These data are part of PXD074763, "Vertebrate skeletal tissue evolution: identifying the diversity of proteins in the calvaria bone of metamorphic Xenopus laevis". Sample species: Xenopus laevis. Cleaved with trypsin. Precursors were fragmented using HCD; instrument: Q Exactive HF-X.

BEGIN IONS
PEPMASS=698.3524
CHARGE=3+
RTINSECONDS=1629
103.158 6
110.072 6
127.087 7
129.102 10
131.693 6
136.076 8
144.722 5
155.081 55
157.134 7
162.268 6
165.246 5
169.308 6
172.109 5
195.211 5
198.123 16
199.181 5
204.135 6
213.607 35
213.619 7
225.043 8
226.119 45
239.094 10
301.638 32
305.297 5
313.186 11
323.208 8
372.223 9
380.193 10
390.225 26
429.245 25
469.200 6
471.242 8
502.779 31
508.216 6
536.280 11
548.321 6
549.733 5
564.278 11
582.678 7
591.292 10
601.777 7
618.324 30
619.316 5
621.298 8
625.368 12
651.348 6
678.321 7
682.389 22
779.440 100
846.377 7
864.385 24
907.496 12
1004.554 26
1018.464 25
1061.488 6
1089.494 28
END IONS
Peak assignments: {"GP-CO internal": 127.087, "y1-H2O": 129.102, "GP internal": 155.081, "y2": 204.135, "GPA internal": 226.119, "y7(2+)": 313.186, "y4": 372.223, "PGAPG internal": 380.193, "y9(2+)": 390.225, "y5": 429.245, "b6": 469.200, "y12(2+)": 502.779, "b7-H2O": 508.216, "y7": 625.368, "y8": 682.389, "y9": 779.440, "b11-H2O": 846.377, "b11": 864.385, "y11": 907.496, "y12": 1004.554, "b13": 1018.464, "b14": 1089.494}
Top hit: GEGGPAGPP[Oxidation]GAPGAPGAPGPVGPAGK [very low]